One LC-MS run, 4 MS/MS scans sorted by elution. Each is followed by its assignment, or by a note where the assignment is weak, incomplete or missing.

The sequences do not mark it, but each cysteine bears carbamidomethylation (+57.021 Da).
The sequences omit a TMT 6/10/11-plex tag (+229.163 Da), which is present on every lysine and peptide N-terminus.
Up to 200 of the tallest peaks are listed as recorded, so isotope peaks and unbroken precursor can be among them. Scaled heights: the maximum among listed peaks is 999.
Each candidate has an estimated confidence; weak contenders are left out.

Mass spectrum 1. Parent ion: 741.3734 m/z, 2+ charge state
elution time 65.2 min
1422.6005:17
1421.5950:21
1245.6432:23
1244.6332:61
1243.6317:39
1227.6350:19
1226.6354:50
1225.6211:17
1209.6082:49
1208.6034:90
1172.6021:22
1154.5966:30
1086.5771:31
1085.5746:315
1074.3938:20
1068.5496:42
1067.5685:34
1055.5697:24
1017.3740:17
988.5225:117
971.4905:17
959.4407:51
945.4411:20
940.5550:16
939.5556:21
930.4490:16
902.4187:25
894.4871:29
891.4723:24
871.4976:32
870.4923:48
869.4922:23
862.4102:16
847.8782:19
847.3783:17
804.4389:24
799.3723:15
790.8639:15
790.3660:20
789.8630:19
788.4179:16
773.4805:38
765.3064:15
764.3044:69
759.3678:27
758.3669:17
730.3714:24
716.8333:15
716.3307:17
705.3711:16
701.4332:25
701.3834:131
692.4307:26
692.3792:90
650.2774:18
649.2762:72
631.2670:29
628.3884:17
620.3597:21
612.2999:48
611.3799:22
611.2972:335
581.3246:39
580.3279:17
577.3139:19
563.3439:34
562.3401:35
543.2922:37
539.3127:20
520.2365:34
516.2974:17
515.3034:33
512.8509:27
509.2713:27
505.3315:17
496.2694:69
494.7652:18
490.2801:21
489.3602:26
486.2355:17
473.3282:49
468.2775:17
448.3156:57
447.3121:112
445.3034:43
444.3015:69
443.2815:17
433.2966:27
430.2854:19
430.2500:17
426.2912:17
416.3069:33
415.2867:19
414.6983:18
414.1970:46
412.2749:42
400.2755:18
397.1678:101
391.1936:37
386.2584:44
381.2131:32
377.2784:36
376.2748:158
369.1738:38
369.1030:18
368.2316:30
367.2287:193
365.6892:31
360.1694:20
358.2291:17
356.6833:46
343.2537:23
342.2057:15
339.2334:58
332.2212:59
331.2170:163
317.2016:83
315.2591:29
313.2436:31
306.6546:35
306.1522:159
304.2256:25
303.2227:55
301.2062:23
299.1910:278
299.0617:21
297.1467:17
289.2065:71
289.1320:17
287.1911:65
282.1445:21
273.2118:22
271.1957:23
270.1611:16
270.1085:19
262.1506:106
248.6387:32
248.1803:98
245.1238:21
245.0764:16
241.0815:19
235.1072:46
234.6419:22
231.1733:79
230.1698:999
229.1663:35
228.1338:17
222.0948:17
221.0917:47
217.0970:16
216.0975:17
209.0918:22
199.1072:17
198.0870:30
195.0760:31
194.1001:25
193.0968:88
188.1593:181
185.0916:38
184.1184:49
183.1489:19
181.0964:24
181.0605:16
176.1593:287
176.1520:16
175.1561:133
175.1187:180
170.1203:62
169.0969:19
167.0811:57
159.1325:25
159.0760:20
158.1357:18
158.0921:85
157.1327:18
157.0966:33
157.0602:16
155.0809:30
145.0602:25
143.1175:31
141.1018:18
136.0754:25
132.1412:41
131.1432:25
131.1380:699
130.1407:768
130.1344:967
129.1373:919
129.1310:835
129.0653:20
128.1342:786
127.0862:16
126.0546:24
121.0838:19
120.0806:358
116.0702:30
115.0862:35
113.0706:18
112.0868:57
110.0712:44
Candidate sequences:
  S[+79.9663]PPSVQSLAMR | 0.90
Modified residues: phosphorylation on S1; Formula: C57[13C]4H106N16[15N]O21PS; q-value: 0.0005; Organism: Homo sapiens
Annotated peaks: 112.09 -> immonium R-NH3 | 128.13 -> reporter ion | 129.13 -> reporter ion | 129.14 -> reporter ion | 130.13 -> reporter ion | 130.14 -> reporter ion | 131.14 -> reporter ion | 131.14 -> reporter ion | 132.14 -> reporter ion iso1 | 158.09 -> y1-NH3 | 175.12 -> y1 | 230.17 -> tag ion | 231.17 -> tag ion iso1 | 289.13 -> y2-NH3 | 360.17 -> y3-NH3 | 369.17 -> a1 | 397.17 -> b1 | 490.28 -> y4 | 494.77 -> y9²⁺ | 543.29 -> y10²⁺ | 577.31 -> y5 | 580.33 -> b4-H3PO4 | 692.38 -> precursor-H3PO4²⁺ | 705.37 -> y6 | 759.37 -> b5-H2O | 804.44 -> y7 | 891.47 -> y8 | 894.49 -> b7-H3PO4 | 971.49 -> y9-NH3 | 988.52 -> y9 | 1067.57 -> y10-H2O | 1068.55 -> y10-NH3 | 1085.57 -> y10 | 1086.58 -> y10 iso1

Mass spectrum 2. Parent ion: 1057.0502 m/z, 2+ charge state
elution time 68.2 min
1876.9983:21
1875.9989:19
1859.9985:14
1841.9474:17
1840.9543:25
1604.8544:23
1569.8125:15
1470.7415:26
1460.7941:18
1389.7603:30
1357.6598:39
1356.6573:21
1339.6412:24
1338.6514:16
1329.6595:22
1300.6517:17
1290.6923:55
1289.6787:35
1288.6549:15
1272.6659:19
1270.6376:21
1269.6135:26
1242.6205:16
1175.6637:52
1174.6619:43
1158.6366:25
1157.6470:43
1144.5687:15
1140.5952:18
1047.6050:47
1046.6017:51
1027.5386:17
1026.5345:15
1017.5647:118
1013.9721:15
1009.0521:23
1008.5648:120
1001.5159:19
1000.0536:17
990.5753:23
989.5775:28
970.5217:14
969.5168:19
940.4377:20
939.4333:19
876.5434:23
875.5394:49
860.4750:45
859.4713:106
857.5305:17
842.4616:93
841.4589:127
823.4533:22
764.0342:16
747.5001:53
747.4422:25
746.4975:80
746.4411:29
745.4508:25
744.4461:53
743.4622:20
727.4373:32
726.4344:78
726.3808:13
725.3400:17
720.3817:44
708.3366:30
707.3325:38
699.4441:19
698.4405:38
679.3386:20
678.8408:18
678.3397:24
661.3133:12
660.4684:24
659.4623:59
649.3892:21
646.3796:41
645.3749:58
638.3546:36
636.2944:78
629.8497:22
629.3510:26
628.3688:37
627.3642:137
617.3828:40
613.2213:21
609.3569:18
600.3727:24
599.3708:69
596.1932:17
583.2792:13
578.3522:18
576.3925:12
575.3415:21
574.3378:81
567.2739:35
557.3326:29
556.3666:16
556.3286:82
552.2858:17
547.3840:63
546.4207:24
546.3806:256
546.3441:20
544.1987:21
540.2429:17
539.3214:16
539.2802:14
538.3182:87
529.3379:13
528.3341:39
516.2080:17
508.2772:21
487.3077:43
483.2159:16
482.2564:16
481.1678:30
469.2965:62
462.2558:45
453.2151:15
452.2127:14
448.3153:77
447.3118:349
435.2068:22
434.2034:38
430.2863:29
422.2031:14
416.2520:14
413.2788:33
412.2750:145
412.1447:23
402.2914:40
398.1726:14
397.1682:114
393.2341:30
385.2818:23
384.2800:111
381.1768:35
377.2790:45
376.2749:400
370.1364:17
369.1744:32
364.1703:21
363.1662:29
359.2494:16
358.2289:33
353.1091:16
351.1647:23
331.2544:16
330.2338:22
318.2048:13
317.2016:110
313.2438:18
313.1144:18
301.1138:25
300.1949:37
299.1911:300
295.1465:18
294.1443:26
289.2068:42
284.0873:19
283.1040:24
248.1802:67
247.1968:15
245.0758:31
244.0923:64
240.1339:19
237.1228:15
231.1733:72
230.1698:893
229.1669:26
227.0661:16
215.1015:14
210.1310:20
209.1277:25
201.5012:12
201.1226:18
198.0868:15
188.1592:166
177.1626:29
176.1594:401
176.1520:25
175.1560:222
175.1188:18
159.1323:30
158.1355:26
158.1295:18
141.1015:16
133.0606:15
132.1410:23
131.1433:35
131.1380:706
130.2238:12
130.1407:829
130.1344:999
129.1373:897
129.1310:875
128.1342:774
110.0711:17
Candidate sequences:
  S[+79.9663]IGSAVDQGNESIVAK | 0.99
Modified residues: phosphorylation on S1; Formula: C81[13C]8H152N21[15N]2O33P; Organism: Homo sapiens
Annotated peaks: 128.13 -> reporter ion | 129.13 -> reporter ion | 129.14 -> reporter ion | 130.13 -> reporter ion | 130.14 -> reporter ion | 131.14 -> reporter ion | 131.14 -> reporter ion | 132.14 -> reporter ion iso1 | 230.17 -> tag ion | 231.17 -> tag ion iso1 | 301.11 -> internal DQG | 359.25 -> y1-NH3 | 369.17 -> a1 | 376.27 -> y1 | 377.28 -> y1 iso1 | 397.17 -> b1 | 398.17 -> b1 iso1 | 412.28 -> b2-H3PO4 | 413.28 -> b2-H3PO4 iso1 | 430.29 -> y2-NH3 | 447.31 -> y2 | 448.32 -> y2 iso1 | 469.30 -> b3-H3PO4 | 482.26 -> a2 | 539.28 -> a3 | 546.38 -> y3 | 547.38 -> y3 iso1 | 556.33 -> b4-H3PO4 | 557.33 -> b4-H3PO4 iso1 | 567.27 -> b3 | 627.36 -> b5-H3PO4 | 628.37 -> b5-H3PO4 iso1 | 636.29 -> b4-H2O | 659.46 -> y4 | 660.47 -> y4 iso1 | 707.33 -> b5-H2O | 708.34 -> b5-H2O iso1 | 725.34 -> b5 | 726.43 -> b6-H3PO4 | 727.44 -> b6-H3PO4 iso1 | 746.50 -> y5 | 747.50 -> y5 iso1 | 841.46 -> b7-H3PO4 | 842.46 -> b7-H3PO4 iso1 | 857.53 -> y6-H2O | 875.54 -> y6 | 876.54 -> y6 iso1 | 939.43 -> b7 | 940.44 -> b7 iso1 | 969.52 -> b8-H3PO4 | 970.52 -> b8-H3PO4 iso1 | 989.58 -> y7 | 990.58 -> y7 iso1 | 1026.53 -> b9-H3PO4 | 1027.54 -> b9-H3PO4 iso1 | 1046.60 -> y8 | 1047.61 -> y8 iso1 | 1174.66 -> y9 | 1175.66 -> y9 iso1 | 1269.61 -> b11-H3PO4 | 1272.67 -> y10-NH3 | 1289.68 -> y10 | 1290.69 -> y10 iso1 | 1356.66 -> b12-H3PO4

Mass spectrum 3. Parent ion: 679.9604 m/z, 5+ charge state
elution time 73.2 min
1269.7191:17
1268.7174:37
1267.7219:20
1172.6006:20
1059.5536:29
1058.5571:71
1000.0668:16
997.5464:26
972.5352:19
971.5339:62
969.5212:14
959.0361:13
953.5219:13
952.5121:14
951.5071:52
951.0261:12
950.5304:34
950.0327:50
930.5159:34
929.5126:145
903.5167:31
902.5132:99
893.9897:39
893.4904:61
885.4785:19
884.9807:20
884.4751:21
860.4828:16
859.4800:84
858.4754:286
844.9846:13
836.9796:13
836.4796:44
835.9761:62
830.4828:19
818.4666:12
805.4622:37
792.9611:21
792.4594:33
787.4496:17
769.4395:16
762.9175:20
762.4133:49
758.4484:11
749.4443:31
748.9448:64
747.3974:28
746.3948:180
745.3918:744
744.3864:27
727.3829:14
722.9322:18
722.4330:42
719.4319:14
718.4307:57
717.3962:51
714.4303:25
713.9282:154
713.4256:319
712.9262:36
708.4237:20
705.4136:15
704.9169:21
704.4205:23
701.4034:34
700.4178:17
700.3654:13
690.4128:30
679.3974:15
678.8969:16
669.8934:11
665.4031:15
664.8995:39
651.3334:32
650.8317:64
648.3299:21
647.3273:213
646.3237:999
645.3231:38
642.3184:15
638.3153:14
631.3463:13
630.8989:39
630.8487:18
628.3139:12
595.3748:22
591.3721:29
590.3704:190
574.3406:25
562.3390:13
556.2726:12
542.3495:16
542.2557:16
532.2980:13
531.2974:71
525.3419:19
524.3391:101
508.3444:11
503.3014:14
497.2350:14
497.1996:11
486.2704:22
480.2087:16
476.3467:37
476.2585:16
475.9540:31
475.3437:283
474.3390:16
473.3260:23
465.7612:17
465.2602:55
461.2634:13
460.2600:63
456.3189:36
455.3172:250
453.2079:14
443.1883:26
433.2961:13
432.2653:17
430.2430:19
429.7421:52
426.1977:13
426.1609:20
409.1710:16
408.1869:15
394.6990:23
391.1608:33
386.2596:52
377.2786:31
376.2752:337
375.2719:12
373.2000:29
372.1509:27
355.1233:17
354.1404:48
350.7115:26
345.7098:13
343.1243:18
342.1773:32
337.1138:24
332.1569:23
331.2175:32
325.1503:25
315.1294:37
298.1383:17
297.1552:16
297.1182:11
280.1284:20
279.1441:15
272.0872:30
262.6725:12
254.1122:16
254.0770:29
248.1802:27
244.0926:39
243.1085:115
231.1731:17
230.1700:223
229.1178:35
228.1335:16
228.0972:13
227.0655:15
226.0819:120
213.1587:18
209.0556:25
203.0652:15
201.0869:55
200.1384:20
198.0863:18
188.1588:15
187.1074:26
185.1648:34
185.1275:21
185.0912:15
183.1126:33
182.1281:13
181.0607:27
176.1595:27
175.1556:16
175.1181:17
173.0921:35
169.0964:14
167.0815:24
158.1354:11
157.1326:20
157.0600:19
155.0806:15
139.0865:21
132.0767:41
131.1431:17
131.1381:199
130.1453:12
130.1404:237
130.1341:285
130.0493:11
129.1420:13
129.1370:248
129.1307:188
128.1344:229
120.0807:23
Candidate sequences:
  TEADVLAENQVLDSSAPKS[+79.9663]PSQDVK | 0.90
Modified residues: phosphorylation on S19; Formula: C134[13C]12H243N33[15N]3O53P; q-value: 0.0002; Organism: Homo sapiens
Annotated peaks: 128.13 -> reporter ion | 129.13 -> reporter ion | 129.14 -> reporter ion | 129.14 -> reporter ion | 130.13 -> reporter ion | 130.14 -> reporter ion | 130.15 -> reporter ion | 131.14 -> reporter ion | 131.14 -> reporter ion | 157.13 -> internal LA-CO | 167.08 -> internal PS-H2O | 169.10 -> internal AP | 173.09 -> internal EA-CO | 185.09 -> internal PS | 185.13 -> internal LA | 185.16 -> internal VL-CO | 200.14 -> internal QV-CO | 201.09 -> internal EA | 203.07 -> internal DS | 213.16 -> internal VL | 226.08 -> internal EN-H2O | 228.13 -> internal QV | 229.12 -> internal LD | 230.17 -> tag ion | 231.17 -> tag ion iso1 | 243.11 -> internal NQ | 244.09 -> internal EN | 297.12 -> internal AEN-H2O | 315.13 -> internal AEN | 331.22 -> b1 | 342.18 -> internal NQV | 350.71 -> y4-H2O²⁺ | 354.14 -> internal ENQ-H2O | 372.15 -> internal ENQ | 376.28 -> y1 | 377.28 -> y1 iso1 | 432.27 -> a2 | 443.19 -> internal AENQ | 455.32 -> internal PK | 456.32 -> internal PK iso1 | 460.26 -> b2 | 461.26 -> b2 iso1 | 475.34 -> y2 | 476.26 -> y8³⁺ | 476.35 -> y2 iso1 | 486.27 -> y7-H3PO4²⁺ | 503.30 -> a3 | 531.30 -> b3 | 532.30 -> b3 iso1 | 590.37 -> y3 | 591.37 -> y3 iso1 | 628.31 -> b4-H2O | 646.32 -> b4 | 647.33 -> b4 iso1 | 648.33 -> b4 iso2 | 664.90 -> y8-H3PO4²⁺ | 665.40 -> y8-H3PO4²⁺ iso1 | 700.42 -> y4-H2O | 701.40 -> y4-NH3 | 713.43 -> y9-H3PO4²⁺ | 713.93 -> y9-H3PO4²⁺ iso1 | 714.43 -> y9-H3PO4²⁺ iso2 | 717.40 -> a5 | 718.43 -> y4 | 719.43 -> y4 iso1 | 727.38 -> b5-H2O | 745.39 -> b5 | 746.39 -> b5 iso1 | 747.40 -> b5 iso2 | 748.94 -> y10-H3PO4²⁺ | 749.44 -> y10-H3PO4²⁺ iso1 | 762.41 -> y9²⁺ | 762.92 -> y9²⁺ iso1 | 787.45 -> y5-H2O | 792.46 -> y11-H3PO4²⁺ | 792.96 -> y11-H3PO4²⁺ iso1 | 805.46 -> y5 | 830.48 -> a6 | 835.98 -> y12-H3PO4²⁺ | 836.48 -> y12-H3PO4²⁺ iso1 | 836.98 -> y12-H3PO4²⁺ iso2 | 858.48 -> b6 | 859.48 -> b6 iso1 | 860.48 -> b6 iso2 | 893.49 -> y13-H3PO4²⁺ | 893.99 -> y13-H3PO4²⁺ iso1 | 902.51 -> y6 | 903.52 -> y6 iso1 | 929.51 -> b7 | 930.52 -> b7 iso1 | 950.03 -> y14-H3PO4²⁺ | 950.53 -> y14-H3PO4²⁺ iso1 | 951.03 -> y14-H3PO4²⁺ iso2 | 971.53 -> y7-H3PO4 | 972.54 -> y7-H3PO4 iso1 | 1058.56 -> b8 | 1059.55 -> b8 iso1 | 1172.60 -> b9

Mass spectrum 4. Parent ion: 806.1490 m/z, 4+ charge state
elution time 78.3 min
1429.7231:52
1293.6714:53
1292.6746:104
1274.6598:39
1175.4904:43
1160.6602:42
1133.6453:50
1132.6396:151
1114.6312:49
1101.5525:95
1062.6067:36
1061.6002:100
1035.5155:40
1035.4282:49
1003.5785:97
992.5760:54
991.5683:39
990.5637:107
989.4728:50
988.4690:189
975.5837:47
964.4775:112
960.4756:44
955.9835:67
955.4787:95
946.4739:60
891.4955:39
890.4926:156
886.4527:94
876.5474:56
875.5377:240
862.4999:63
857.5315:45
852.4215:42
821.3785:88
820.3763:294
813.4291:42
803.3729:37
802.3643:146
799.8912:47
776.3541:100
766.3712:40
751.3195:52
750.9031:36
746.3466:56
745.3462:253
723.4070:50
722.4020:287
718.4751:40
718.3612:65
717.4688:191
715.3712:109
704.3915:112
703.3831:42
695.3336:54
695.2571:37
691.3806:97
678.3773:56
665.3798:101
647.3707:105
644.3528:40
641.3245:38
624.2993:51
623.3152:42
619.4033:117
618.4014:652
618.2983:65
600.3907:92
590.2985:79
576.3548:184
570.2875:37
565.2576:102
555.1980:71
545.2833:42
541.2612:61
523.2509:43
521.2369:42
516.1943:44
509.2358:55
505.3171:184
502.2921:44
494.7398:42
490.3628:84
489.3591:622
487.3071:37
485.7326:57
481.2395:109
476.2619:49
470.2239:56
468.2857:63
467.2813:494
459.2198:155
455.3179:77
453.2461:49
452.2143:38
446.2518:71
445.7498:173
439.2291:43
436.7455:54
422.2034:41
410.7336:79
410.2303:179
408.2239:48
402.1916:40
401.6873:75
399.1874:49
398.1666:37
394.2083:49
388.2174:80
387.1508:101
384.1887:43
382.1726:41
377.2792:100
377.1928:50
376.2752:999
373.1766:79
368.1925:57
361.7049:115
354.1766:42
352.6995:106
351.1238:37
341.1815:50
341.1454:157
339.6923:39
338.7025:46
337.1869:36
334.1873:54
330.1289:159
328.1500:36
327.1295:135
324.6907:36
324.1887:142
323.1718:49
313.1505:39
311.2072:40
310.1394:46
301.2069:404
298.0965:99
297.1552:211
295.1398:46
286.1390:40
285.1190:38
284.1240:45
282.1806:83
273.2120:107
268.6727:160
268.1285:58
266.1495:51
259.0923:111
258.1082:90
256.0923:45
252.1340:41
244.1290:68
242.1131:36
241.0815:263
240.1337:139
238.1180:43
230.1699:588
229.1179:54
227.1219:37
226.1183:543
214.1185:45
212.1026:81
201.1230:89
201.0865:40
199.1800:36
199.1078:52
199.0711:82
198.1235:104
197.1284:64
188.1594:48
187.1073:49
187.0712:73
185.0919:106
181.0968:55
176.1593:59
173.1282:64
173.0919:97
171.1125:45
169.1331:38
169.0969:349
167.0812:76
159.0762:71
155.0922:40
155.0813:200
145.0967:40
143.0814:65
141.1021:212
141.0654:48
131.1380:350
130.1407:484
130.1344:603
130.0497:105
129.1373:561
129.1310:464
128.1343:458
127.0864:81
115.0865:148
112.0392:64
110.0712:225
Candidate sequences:
  APS[+79.9663]PTGPALISGAS[+79.9663]PVHCAADGTVELK | 0.75
  APS[+79.9663]PTGPALIS[+79.9663]GASPVHCAADGTVELK | 0.20
The peaks do not settle the modification site.
Organism: Homo sapiens
Annotated peaks (best match): 110.07 -> immonium H | 115.09 -> internal AA-CO | 127.09 -> internal GP-CO | 128.13 -> reporter ion | 129.13 -> reporter ion | 129.14 -> reporter ion | 130.13 -> reporter ion | 130.14 -> reporter ion | 131.14 -> reporter ion | 141.07 -> internal TG-H2O | 141.10 -> internal PA-CO | 143.08 -> internal AA | 155.08 -> internal GP | 159.08 -> internal TG | 169.10 -> internal PA | 169.13 -> internal PV-CO | 171.11 -> internal PT-CO | 173.13 -> internal IS-CO | 181.10 -> internal PT-H2O | 187.07 -> internal AD | 197.13 -> internal PV | 199.11 -> internal PT | 201.12 -> internal IS | 226.12 -> internal GPA | 227.12 -> internal GPA iso1 | 229.12 -> internal VE | 230.17 -> tag ion | 258.11 -> internal AAD | 273.21 -> a1 | 282.18 -> internal PAL | 298.10 -> internal HC | 301.21 -> b1 | 334.19 -> internal PVH | 376.28 -> y1 | 377.28 -> y1 iso1 | 467.28 -> b3-H3PO4 | 468.29 -> b3-H3PO4 iso1 | 489.36 -> y2 | 490.36 -> y2 iso1 | 565.26 -> b3 | 600.39 -> y3-H2O | 618.40 -> y3 | 619.40 -> y3 iso1 | 665.38 -> b5-H3PO4 | 715.37 -> y11²⁺ | 717.47 -> y4 | 718.48 -> y4 iso1 | 722.40 -> b6-H3PO4 | 723.41 -> b6-H3PO4 iso1 | 745.35 -> b5-H2O | 746.35 -> b5-H2O iso1 | 802.36 -> b6-H2O | 803.37 -> b6-H2O iso1 | 813.43 -> y13²⁺ | 820.38 -> b6 | 821.38 -> b6 iso1 | 857.53 -> y6-H2O | 875.54 -> y6 | 876.55 -> y6 iso1 | 890.49 -> b8-H3PO4 | 891.50 -> b8-H3PO4 iso1 | 955.48 -> y17-H3PO4²⁺ | 955.98 -> y17-H3PO4²⁺ iso1 | 960.48 -> a8 | 988.47 -> b8 | 989.47 -> b8 iso1 | 990.56 -> y7 | 991.57 -> y7 iso1 | 1003.58 -> b9-H3PO4 | 1061.60 -> y8 | 1062.61 -> y8 iso1 | 1101.55 -> b9 | 1114.63 -> y9-H2O | 1132.64 -> y9 | 1133.65 -> y9 iso1 | 1274.66 -> y10-H2O | 1292.67 -> y10 | 1293.67 -> y10 iso1 | 1429.72 -> b13

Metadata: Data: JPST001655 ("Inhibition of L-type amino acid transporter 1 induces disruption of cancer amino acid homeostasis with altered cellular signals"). This one is from Homo sapiens. Sample conditions: material: biliary tract cancer cells; strain: KKU-213; time: 30 min; extract: Fe(III)-IMAC phosphopeptide enrichment. The digest was prepared with trypsin. Data were collected on Q Exactive.